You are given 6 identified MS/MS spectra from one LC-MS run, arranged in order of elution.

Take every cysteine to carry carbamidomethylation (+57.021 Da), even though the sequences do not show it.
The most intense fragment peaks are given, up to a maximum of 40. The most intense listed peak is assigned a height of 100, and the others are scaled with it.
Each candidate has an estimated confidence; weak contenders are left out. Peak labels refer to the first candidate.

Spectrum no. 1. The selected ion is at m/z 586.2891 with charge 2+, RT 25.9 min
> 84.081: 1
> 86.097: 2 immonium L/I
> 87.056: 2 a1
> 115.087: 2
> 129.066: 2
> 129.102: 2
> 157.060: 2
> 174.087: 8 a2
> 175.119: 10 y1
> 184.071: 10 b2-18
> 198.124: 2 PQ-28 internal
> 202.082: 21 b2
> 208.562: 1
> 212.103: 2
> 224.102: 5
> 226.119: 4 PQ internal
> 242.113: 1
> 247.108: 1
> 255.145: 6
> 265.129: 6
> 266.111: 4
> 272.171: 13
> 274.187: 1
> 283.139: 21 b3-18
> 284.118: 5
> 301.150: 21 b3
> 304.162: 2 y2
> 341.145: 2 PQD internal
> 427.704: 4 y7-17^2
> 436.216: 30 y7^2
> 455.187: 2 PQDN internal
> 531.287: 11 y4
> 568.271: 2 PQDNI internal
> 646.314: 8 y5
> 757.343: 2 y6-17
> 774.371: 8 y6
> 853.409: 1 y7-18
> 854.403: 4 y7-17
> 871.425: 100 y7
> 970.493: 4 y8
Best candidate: NSVPQDNIER
Confidence: 99%
Calculated mass: 1170.5629 Da
Mass error: +0.6 ppm
Bonds covered: 7 of 9
Stretches of unproven order: N1-S2, N7-I8

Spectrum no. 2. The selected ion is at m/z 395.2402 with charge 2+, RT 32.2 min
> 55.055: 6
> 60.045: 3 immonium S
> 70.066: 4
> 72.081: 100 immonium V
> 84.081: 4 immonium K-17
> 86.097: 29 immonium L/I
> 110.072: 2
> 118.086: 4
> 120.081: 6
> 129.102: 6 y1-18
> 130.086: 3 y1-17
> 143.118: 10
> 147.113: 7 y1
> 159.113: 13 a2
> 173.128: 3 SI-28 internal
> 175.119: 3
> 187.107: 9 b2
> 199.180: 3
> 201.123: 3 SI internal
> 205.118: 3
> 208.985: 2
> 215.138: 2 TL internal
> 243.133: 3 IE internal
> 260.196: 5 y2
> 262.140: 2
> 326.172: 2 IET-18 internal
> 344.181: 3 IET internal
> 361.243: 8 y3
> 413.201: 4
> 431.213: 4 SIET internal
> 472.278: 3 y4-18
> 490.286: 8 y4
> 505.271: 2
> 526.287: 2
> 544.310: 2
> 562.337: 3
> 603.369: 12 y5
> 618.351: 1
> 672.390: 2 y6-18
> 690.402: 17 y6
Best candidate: VSIETLK
Confidence: 99%
Calculated mass: 788.4644 Da
Mass error: +1.9 ppm
Bonds covered: 6 of 6
Stretches of unproven order: none

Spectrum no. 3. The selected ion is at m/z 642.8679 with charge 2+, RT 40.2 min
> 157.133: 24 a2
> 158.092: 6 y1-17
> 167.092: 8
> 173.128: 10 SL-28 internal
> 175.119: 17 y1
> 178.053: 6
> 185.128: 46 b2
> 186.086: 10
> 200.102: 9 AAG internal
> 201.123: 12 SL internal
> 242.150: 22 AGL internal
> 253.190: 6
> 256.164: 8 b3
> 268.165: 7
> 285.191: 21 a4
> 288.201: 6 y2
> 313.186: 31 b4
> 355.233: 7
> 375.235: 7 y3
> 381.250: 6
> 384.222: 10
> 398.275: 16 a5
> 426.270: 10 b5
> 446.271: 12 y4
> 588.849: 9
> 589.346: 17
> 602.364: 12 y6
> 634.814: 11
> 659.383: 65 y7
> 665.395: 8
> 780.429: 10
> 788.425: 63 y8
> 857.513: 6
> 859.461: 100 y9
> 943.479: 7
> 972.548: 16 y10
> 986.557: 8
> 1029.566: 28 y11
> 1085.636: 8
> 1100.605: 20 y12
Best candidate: LAAGLAEGGVASLR
Confidence: 99%
Calculated mass: 1283.7197 Da
Mass error: +1.2 ppm
Bonds covered: 11 of 13
Stretches of unproven order: L1-A2, G9-V10

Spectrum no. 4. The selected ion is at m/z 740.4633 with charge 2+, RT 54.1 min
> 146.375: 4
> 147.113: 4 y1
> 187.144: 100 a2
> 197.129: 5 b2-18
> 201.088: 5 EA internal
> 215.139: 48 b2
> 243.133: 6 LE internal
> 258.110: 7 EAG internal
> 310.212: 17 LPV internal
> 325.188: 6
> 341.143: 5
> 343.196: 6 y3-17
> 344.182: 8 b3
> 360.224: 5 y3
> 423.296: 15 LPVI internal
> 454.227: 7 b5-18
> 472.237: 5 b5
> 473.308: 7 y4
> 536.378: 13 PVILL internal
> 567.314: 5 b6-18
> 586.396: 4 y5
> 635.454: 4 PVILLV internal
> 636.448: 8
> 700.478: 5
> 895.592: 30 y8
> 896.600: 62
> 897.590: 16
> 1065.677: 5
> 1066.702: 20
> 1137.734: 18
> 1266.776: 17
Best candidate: TLEAGLPVILLVNK
Confidence: 99%
Calculated mass: 1478.9072 Da
Mass error: +3.3 ppm
Bonds covered: 8 of 13
Stretches of unproven order: T1-L2, A4-G5, P7-I9, V12-N13

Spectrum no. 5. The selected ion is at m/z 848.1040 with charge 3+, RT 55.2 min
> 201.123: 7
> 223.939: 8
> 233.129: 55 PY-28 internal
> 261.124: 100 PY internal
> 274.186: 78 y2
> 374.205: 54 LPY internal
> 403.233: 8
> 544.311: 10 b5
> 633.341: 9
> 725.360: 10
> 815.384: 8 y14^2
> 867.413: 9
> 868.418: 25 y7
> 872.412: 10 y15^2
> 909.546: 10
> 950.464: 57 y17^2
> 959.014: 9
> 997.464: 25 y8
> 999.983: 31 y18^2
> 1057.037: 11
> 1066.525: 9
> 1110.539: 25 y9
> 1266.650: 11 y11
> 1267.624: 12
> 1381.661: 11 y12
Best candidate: GLPYIVGVNTFDGVLEHDINDVR
Confidence: 90%
Calculated mass: 2541.2864 Da
Mass error: +1.5 ppm
Bonds covered: 10 of 22
Stretches of unproven order: G1-I5, G7-V8, T10-F11, G13-V14, H17-D21, V22-R23

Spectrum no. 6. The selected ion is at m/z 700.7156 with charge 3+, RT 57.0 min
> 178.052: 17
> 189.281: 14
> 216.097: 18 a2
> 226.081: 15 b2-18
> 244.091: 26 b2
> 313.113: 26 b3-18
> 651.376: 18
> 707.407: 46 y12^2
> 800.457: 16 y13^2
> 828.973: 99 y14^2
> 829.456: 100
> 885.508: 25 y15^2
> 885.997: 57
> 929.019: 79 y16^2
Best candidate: NESLGWLVSFVLRPEPTR
Confidence: 90%
Calculated mass: 2099.1164 Da
Mass error: +4.1 ppm
Bonds covered: 5 of 17
Stretches of unproven order: N1-E2, L7-R18

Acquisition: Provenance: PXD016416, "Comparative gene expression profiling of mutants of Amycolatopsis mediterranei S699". Origin (species): Amycolatopsis mediterranei S699. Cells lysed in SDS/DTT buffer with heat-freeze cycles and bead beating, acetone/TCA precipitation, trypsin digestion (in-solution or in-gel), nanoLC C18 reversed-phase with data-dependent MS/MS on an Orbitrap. Sample details: material: cells. Protein cleavage by trypsin. Measured on Q Exactive.